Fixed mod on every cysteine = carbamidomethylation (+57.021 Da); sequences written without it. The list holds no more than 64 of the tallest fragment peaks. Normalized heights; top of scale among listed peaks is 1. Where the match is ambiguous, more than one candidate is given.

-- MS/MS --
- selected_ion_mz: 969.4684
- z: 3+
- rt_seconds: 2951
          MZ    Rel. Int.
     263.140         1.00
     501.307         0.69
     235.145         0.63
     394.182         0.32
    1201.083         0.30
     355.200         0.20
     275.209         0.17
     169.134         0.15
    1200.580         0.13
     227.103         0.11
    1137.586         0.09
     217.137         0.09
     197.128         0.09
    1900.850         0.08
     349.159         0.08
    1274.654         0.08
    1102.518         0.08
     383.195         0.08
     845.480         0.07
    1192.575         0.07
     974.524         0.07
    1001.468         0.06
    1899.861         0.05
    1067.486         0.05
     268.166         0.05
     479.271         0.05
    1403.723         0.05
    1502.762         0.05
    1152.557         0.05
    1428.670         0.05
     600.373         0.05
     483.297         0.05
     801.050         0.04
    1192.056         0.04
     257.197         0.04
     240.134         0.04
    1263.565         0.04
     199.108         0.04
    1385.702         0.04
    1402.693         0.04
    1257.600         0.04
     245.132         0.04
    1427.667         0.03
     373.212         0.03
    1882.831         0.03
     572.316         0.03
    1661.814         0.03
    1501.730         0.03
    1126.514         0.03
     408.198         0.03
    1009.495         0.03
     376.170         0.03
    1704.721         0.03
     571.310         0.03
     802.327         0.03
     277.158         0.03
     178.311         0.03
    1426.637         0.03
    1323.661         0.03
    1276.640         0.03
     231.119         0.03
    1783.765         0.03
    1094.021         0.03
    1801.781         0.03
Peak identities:
263.14  b2
501.31  y4
235.15  a2
394.18  b3
1201.08  y21 2+ isotope
355.20  internal PEK
275.21  y2
169.13  internal PV-CO
1200.58  y21 2+
227.10  internal PE
1137.59  y10
197.13  internal PV
1274.65  y11
1102.52  y19 2+
383.20  internal PVAD
845.48  y8
974.52  y9
268.17  internal PVA
600.37  y5
483.30  y4-H2O
1192.06  y21-NH3 2+
257.20  y2-H2O
199.11  internal PE-CO
1385.70  y12-NH3
1402.69  y12
1257.60  y11-NH3
245.13  b2-H2O
1661.81  y14
1009.50  y17 2+
376.17  b3-H2O
231.12  internal VM
1094.02  y19-NH3 2+
Proposed peptide: YVMLPVADQNNCVQHYEGSTVPEKK
How sure: near certain, 99%
Molecular formula: C126H196N34O41S2; Bond coverage: 14 of 24; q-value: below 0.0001; Protein: Haptoglobin (LOC113935937, A0A6J2EZV6); Position in protein: 286-310; Measured neutral mass: 2905.383 Da; Residues whose order the peaks leave open: Y1-V2, P5-V6, A7-D8, Q9-N11, C12-V13, G18-T20, P22-E23

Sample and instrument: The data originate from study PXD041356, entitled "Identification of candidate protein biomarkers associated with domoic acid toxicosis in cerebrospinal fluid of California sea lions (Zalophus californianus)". The sample analysed here came from Zalophus californianus. Proteomics of cerebrospinal fluid from stranded California sea lions to find candidate biomarkers of domoic acid toxicosis. Animals were grouped as acute toxicosis (n=8), chronic toxicosis (n=19) or no toxicosis (n=13), with 40 post-mortem CSF samples analysed label-free. Conditions of this sample: material: cerebrospinal fluid; setting: stranded animals in rehabilitation, collected post-mortem. Protein digestion was performed with trypsin. Mass spectrometer: Orbitrap Fusion Lumos.